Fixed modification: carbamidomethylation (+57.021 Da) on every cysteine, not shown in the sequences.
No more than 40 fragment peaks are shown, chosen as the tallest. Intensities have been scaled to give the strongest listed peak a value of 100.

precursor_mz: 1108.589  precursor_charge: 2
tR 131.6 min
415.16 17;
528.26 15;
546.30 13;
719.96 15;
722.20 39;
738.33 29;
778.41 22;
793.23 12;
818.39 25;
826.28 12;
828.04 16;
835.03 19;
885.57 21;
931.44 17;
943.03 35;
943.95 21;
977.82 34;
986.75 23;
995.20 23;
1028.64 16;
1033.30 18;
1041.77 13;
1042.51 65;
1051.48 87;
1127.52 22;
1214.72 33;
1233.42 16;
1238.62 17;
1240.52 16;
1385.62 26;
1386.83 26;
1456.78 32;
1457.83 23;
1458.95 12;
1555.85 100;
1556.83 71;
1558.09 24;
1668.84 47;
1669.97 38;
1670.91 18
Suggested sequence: IDISPLVSVDKAFAVITDSEP, probability 99%
Matched intensity: 45%
Bonds covered: 8 of 20
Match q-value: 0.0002
From protein: Peroxiredoxin bcp1 (bcp1, O94561)
Location: 175-195
Taxon: Schizosaccharomyces pombe
Observed mass: 2215.163 Da
Order not shown by the fragments: I1-V7, S8-A12, T17-D18, E20-P21
Ions assigned:
b7 738.33
b12 1238.62
b13 1385.62
b14 1456.78
b15 1555.85
b15++ 778.41
b16 1668.84
b16++ 835.03
b18++ 943.03
b19++ 986.75
b17++ or y17-H2O++ 885.57
b14 isotope 1457.83
b15 isotope 1556.83
b16 isotope 1669.97

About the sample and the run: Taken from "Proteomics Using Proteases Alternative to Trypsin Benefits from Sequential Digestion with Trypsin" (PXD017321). The sample derives from Schizosaccharomyces pombe OY26. Experimental condition: strain: oy26; material: whole cell lysate; extract: in-gel digest with GluC. The peptides result from digestion with Glu-C. MS/MS on LTQ Orbitrap Elite, fragmentation by CID. Low-resolution MS/MS; allow 0.5 m/z on fragment masses.